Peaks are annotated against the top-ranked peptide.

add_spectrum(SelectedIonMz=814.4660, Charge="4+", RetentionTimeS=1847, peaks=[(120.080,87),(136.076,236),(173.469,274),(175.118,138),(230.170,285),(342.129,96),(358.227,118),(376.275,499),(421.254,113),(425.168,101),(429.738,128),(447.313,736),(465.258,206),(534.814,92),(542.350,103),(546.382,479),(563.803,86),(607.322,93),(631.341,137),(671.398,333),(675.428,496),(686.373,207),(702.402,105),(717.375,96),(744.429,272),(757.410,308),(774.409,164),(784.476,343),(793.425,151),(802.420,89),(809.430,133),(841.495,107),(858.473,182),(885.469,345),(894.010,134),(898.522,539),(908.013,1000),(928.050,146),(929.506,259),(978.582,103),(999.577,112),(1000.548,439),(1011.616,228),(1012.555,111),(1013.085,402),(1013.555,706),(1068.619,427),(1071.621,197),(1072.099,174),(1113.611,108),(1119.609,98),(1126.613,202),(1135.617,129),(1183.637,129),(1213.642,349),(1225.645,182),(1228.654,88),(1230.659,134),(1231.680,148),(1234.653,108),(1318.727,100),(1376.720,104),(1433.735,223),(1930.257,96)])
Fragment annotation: 376.275 y1; 447.313 y2; 546.382 y3; 675.428 y4; 1230.659 y9; 928.050 y13(2+); 978.582 y14(2+); 1071.621 y16(2+); 358.227 b1; 631.341 b3; 744.429 b4; 858.473 b6; 929.506 b7; 1000.548 b8; 1113.611 b9; 1228.654 b10; 908.013 b14(2+); 1013.085 b16(2+); 1183.637 b19(2+); 1213.642 y9-NH3; 607.322 y9-NH3(2+); 1225.645 b20-NH3(2+); 342.129 int PDE; 230.170 intact tag
Assignment: (+229.16)-QC(+57.02)LIGGAAIDATGK(+229.16)PLPDETLEVAK(+229.16)
Match probability: 99%
Next best: none in contention
Modifications: a TMT 6/10/11-plex tag on the N-terminus, carbamidomethylation on C2, a TMT 6/10/11-plex tag on K14 and a TMT 6/10/11-plex tag on K25 | Theoretical neutral mass: 3253.8200 Da | Precursor mass error: +4.6 ppm | Share of listed intensity explained: 48% | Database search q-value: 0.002 | Protein: 3-isopropylmalate dehydrogenase (CHLRE_07g325400v5, A8I7N8) | Taxon: Chlamydomonas reinhardtii | Observed mass: 3253.835 Da | Residues the ladder does not order: C2-L3, G13-K14, P15-L16, P17-E19, T20-L21

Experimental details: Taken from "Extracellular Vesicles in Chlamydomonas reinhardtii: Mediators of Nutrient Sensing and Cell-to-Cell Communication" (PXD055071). Origin (species): Chlamydomonas reinhardtii. Recorded for this sample: material: extracellular vesicles from culture medium. Peptides were produced with trypsin as the protease. Instrument: Orbitrap Fusion; fragmentation: HCD.